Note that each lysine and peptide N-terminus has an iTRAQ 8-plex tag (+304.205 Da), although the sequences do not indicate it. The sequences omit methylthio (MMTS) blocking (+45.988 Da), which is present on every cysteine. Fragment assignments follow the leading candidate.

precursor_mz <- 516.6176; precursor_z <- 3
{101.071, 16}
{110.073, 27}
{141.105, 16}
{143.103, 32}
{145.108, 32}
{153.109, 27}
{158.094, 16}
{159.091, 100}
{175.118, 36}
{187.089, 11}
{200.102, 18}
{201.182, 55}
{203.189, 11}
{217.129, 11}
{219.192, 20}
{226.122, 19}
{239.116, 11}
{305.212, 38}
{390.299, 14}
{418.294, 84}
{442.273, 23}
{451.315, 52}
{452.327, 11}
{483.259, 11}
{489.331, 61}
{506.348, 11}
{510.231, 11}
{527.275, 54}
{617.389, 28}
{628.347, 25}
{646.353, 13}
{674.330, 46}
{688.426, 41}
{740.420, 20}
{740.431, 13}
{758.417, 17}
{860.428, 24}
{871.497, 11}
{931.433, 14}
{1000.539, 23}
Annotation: 175.118 is y1 +R, 674.330 is y5, 418.294 is b1 +L, 489.331 is b2 +A, 617.389 is b3 +Q, 688.426 is b4 +A, 158.094 is y1-NH3, 390.299 is a1, 200.102 is internal AQ, 101.071 is imm(Q), 110.073 is imm(H), 159.091 is imm(W), 305.212 is whole tag
Top candidate: LAQAWFNTHR
Match confidence: confident
Other contenders: none in contention
PTMs: only the fixed ones; Formula: C64[13C]7H106N21[15N]O17; Calculated monoisotopic mass: 1546.8311 Da; Error: -0.1 ppm; Bonds covered: 6 of 9; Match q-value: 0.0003; Taxon: Homo sapiens; Neutral mass: 1546.831 Da; Order not shown by the fragments: F6-H9

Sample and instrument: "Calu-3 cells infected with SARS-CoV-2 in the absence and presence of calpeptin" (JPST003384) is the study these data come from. The sample analysed here came from Homo sapiens. Conditions of this sample: strain: Calu-3; material: cells. Protein cleavage by trypsin. Instrument = TripleTOF 5600.